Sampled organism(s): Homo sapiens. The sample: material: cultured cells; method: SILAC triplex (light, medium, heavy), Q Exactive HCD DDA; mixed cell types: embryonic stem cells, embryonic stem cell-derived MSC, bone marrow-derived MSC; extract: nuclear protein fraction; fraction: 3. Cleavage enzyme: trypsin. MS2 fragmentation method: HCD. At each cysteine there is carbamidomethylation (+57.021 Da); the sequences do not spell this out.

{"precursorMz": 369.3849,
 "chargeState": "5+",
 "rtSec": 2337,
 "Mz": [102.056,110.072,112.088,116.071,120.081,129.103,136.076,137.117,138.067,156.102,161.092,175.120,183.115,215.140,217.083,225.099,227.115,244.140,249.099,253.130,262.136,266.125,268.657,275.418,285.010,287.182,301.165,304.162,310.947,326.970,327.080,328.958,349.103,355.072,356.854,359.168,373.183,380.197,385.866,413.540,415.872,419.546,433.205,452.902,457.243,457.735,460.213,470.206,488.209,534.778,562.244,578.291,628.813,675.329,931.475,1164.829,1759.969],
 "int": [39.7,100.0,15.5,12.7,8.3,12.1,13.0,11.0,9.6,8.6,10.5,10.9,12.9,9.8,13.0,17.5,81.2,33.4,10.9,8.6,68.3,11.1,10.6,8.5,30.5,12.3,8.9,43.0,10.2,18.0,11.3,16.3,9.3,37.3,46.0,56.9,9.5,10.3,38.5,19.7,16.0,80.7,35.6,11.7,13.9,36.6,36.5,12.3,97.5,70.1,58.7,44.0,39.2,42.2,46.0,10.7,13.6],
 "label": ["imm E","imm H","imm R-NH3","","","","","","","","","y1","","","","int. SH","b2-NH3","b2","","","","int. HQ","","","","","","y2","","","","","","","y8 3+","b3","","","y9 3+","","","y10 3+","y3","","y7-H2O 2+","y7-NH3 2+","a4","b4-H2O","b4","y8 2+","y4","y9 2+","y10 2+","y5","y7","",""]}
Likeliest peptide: SRDEVTSHQKLEEER
ID confidence: very high, 99%
Also possible: n/a
Mods: none
Elemental formula: C74H123N25O30
Theoretical neutral mass: 1841.8868 Da
Error: +0.7 ppm
Bond coverage: 12 of 14
Protein match: CAP-Gly domain-containing linker protein 1 (CLIP1, P30622)
Protein's organism: Homo sapiens
Measured neutral mass: 1841.888 Da